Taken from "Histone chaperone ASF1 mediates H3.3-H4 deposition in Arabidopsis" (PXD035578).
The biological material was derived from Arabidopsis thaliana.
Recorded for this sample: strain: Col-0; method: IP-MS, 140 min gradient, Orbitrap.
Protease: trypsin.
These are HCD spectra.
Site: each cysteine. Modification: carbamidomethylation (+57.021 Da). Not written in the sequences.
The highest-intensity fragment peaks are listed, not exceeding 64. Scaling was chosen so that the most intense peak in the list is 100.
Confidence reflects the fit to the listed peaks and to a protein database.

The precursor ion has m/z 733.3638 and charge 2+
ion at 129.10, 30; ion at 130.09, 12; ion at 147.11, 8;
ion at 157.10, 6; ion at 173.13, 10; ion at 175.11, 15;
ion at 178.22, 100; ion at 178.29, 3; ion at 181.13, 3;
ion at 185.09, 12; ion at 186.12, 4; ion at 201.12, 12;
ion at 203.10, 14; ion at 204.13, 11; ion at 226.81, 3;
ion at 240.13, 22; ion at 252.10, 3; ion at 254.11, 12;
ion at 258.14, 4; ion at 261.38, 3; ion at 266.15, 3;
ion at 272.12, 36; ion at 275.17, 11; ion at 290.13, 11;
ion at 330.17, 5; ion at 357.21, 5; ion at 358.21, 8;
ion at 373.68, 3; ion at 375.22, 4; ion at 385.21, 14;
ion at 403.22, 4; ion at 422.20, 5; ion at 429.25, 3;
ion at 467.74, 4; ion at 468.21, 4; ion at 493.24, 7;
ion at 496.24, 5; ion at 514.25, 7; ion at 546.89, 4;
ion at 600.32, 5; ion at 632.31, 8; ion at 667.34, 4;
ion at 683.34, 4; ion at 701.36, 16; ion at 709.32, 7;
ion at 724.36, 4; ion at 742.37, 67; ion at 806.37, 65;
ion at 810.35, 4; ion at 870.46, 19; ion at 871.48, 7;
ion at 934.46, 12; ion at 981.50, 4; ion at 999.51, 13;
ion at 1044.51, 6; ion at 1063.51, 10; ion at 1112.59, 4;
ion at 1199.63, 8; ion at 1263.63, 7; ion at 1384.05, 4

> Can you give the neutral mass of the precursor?
Subtract 1.00728 from the m/z and multiply the result by 2: 1464.713 Da.

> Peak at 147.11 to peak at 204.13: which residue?
The distance between the peaks is 57.02, which fits the residue mass of glycine (G), 57.02.

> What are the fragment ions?
147.11,y1
204.13,y2
275.17,y3
422.20,y4
493.24,y5
709.32,y7
806.37,y8
934.46,y9
467.74,y9++
1063.51,y10
1263.63,y12
632.31,y12++
203.10,b2
290.13,b3
403.22,b4
1044.51,b10
129.10,y1-H2O
130.09,y1-NH3
186.12,y2-H2O
258.14,y3-NH3
358.21,y4-CH4SO
429.25,y5-CH4SO
742.37,y8-CH4SO
870.46,y9-CH4SO
999.51,y10-CH4SO
1112.59,y11-CH4SO
1199.63,y12-CH4SO
600.32,y12-CH4SO++
185.09,b2-H2O
272.12,b3-H2O
385.21,b4-H2O
514.25,b5-H2O
175.11,a2
375.22,a4
701.36,precursor-CH4SO++
724.36,precursor-H2O++
173.13,internal-SL-CO
201.12,internal-SL
330.17,internal-SLE

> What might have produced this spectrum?
TTSLEKPSEAM[Oxidation]AGK [near certain, 99%]

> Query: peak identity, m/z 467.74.
The signal at m/z 467.74 corresponds to y9++, namely the last 9 residues (KPSEAMAGK), charge 2+.

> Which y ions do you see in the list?
y1, y2, y3, y4, y5, y7, y8, y9, y10 and y12.